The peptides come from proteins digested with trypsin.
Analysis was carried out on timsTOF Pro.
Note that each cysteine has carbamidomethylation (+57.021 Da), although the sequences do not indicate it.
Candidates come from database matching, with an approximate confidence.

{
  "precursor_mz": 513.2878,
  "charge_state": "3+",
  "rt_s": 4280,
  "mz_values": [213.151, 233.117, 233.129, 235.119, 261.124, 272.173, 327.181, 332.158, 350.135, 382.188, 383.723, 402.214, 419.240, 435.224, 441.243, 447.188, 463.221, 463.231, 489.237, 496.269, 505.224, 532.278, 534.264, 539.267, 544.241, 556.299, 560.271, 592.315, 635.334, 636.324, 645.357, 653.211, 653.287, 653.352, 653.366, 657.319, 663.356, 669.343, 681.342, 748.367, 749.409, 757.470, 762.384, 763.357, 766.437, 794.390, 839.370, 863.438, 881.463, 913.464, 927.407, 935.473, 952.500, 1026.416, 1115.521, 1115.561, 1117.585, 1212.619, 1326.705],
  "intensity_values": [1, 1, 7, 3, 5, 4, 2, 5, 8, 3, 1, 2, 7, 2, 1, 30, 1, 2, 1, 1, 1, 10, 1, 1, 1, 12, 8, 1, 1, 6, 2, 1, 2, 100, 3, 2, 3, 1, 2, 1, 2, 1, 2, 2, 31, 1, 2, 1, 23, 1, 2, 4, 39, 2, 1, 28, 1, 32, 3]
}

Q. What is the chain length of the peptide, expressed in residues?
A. The peptide has 13 residues.

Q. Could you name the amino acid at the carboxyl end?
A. It is arginine (R).

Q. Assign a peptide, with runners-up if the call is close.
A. IVIPYADIPHFPR
Conf.: 0.99
Also possible: nothing close

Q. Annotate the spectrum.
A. internal PY-CO (233.13) | internal PH (235.12) | internal PY (261.12) | y2 (272.17) | y5++ (327.18) | internal PYA (332.16) | internal YAD (350.14) | internal PHF (382.19) | y6++ (383.72) | y3-NH3 (402.21) | y3 (419.24) | internal PYAD (447.19) | internal YADI (463.22) | internal DIPH (463.23) | y4-NH3 (539.27) | y4 (556.30) | internal PYADI (560.27) | y5-NH3 (636.32) | y5 (653.35) | y11++ (663.36) | y6-NH3 (749.41) | y6 (766.44) | y7 (881.46) | y8-NH3 (935.47) | y8 (952.50) | y9 (1115.56) | y10 (1212.62)

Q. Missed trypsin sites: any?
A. The peptide contains none.

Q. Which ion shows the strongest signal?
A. For m/z 653.352, the assignment is y5: the last 5 residues (PHFPR), charge 1+.

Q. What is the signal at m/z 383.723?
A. m/z 383.723: y6++, the last 6 residues (IPHFPR), charge 2+.